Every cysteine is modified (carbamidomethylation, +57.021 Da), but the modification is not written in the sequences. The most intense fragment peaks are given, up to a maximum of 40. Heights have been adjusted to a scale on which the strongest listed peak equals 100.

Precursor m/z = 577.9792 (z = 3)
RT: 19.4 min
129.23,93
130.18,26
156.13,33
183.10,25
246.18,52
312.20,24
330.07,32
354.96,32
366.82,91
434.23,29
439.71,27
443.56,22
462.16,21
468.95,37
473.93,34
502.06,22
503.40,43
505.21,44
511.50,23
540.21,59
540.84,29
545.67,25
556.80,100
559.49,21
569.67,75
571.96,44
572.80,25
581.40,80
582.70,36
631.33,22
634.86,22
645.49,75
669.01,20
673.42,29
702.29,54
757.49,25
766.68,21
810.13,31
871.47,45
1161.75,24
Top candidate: LSEIKASGVDTKQEAR (confident, 99%)
Modifications: none
Formula: C72H126N22O27
Theoretical neutral mass: 1730.9163 Da
Error: -0.3 ppm
Share of listed intensity explained: 51%
Protein's organism: Methylorubrum extorquens
Neutral mass: 1730.916 Da
Stretches of unproven order: Q13-E14, A15-R16
Fragment assignments: 183.10 (b2-H2O), 246.18 (y2), 312.20 (b3-H2O), 330.07 (b3), 366.82 (y6(2+)), 434.23 (b9-H2O(2+)), 443.56 (b9(2+)), 473.93 (y8(2+)), 502.06 (y9(2+)), 503.40 (y4), 511.50 (y14(3+)), 545.67 (y10(2+)), 571.96 (parent-H2O(3+)), 581.40 (y11(2+)), 631.33 (y5), 645.49 (y12(2+)), 702.29 (y13(2+)), 757.49 (y14-H2O(2+)), 766.68 (y14(2+)), 810.13 (y15(2+)), 1161.75 (y11)

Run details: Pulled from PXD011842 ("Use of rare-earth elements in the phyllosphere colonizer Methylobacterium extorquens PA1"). Organism: Methylorubrum extorquens PA1. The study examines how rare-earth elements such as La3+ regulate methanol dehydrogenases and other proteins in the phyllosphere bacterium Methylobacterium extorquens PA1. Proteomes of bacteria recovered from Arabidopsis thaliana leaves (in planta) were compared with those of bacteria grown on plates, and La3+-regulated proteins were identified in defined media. enzyme=trypsin. Spectra were recorded on Orbitrap Fusion using HCD fragmentation. The fragment scans are low resolution (about ±0.5 m/z).